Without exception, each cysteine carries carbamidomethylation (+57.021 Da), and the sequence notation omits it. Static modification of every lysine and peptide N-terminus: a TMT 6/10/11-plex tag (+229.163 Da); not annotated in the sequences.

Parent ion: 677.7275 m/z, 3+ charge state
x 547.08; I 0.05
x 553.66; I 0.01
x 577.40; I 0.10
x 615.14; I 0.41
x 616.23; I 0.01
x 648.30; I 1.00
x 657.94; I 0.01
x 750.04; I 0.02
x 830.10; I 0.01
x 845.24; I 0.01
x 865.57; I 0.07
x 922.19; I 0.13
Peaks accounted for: none
Call: unassigned
Precursor neutral mass: 2030.161 Da

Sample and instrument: The specimen is from Saccharomyces cerevisiae. Conditions of this sample: run type: fraction series; method: TMT 2-plex, multinotch SPS-MS3, Orbitrap Fusion; fraction: super-fraction 4. Low-resolution MS/MS; allow 0.5 m/z on fragment masses.